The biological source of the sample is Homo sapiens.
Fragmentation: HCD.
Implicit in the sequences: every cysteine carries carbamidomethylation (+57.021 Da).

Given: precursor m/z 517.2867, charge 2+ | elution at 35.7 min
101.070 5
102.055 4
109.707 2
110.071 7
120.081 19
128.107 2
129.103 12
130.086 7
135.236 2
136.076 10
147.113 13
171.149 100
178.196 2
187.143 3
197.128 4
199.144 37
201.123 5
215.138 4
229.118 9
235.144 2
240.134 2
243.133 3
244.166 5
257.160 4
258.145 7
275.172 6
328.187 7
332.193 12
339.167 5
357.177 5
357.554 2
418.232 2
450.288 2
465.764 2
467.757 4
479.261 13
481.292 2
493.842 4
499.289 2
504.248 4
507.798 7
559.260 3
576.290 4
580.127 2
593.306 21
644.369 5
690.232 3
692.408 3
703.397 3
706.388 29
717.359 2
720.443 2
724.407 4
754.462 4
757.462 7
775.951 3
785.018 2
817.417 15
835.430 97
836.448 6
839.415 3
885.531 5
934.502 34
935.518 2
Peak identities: 147.113: y1 +K, 275.172: y2 +Q, 332.193: y3 +G, 479.261: y4 +F, 240.134: y4^2, 593.306: y5 +N, 706.388: y6 +L, 835.430: y7 +E, 934.502: y8 +V, 467.757: y8^2, 199.144: b2 +VV, 328.187: b3 +E, 129.103: y1-18, 130.086: y1-17, 257.160: y2-18, 258.145: y2-17, 817.417: y7-18, 171.149: a2, 201.123: int. VE-28, 215.138: int. EL-28, 229.118: int. VE, 243.133: int. EL, 339.167: int. ELN-18, 357.177: int. ELN, 504.248: int. ELNF, 101.070: imm. Q, 102.055: imm. E, 120.081: imm. F
Best candidate: VVELNFGQK [near certain, 99%]
Mass error: -1.5 ppm
Backbone bonds with an ion: 8 of 8
Source protein: Heterogeneous nuclear ribonucleoprotein U-like protein 2 (HNRNPUL2, Q1KMD3)
Location: 409-417
Order taken from the database: none